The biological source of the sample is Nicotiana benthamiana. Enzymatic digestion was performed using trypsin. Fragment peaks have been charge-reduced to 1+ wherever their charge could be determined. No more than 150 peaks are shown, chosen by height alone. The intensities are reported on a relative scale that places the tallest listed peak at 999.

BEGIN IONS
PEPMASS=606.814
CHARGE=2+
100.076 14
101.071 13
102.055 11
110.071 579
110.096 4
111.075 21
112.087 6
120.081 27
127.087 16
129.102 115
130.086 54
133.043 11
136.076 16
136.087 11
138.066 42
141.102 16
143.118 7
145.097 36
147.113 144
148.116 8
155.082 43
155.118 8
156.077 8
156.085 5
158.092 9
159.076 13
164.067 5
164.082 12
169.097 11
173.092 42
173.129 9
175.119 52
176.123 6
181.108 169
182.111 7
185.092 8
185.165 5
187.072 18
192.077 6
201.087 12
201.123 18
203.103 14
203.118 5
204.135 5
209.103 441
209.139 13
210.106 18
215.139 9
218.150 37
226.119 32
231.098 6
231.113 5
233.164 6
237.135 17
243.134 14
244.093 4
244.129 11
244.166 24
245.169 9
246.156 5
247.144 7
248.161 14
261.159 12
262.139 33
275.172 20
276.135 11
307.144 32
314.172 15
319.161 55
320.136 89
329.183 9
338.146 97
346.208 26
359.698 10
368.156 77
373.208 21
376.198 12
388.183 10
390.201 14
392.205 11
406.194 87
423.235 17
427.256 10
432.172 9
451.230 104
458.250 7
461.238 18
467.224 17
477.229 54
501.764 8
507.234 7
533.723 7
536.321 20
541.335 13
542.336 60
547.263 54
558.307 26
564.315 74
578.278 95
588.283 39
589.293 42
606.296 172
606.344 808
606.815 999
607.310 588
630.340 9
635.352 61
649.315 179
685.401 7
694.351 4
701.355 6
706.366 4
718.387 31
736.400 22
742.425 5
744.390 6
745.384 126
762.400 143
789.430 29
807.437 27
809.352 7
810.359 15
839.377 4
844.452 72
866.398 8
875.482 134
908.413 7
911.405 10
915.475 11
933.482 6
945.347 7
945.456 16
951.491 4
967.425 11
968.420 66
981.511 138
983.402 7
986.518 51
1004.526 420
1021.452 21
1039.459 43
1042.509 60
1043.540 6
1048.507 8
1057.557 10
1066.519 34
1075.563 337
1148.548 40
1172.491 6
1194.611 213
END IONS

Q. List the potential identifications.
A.
- HAELIATASGDK: 99%

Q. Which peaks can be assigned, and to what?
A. 606.815 -> precursor^2, 110.071 -> imm. H, 209.103 -> b2, 1004.526 -> y10, 1075.563 -> y11, 649.315 -> y7, 181.108 -> a2, 147.113 -> y1, 762.400 -> y8, 875.482 -> y9, 129.102 -> y1-H2O, 451.230 -> b4, 338.146 -> b3, 578.278 -> y6, 320.136 -> b3-H2O, 406.194 -> y4, 564.315 -> b5, 635.352 -> b6, 319.161 -> y3, 477.229 -> y5, 130.086 -> y1-NH3, 986.518 -> y10-H2O, 155.082 -> int. AT-H2O, 173.092 -> int. AT, 145.097 -> int. AT-CO, 1066.519 -> b11, 262.139 -> y2, 718.387 -> b7-H2O, 789.430 -> b8-H2O, 807.437 -> b8, 736.400 -> b7, 111.075 -> imm. H isotope, 536.321 -> a5, 210.106 -> b2 isotope, 423.235 -> a4, 314.172 -> int. AEL, 243.134 -> int. EL, 159.076 -> int. AS, 201.087 -> int. AE, 102.055 -> imm. E, 244.129 -> y2-H2O, 359.698 -> b7-H2O^2, 427.256 -> int. AELI, 1057.557 -> y11-H2O, 388.183 -> y4-H2O, 215.139 -> int. EL-CO, 1048.507 -> b11-H2O, 148.116 -> y1 isotope, 182.111 -> a2 isotope, 933.482 -> b10-H2O, 744.390 -> y8-H2O, 156.085 -> int. AT-H2O isotope, 951.491 -> b10

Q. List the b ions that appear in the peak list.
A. b2, b3, b4, b5, b6, b7, b8, b10 and b11.

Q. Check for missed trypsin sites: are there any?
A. Zero missed sites.

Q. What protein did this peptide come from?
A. THO complex subunit 3 (LOC104214180, A0A1U7V1J4, Nicotiana sylvestris), residues 78 to 89.

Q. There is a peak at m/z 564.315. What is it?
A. m/z 564.315, ion b5, the first 5 residues (HAELI), charge 1+.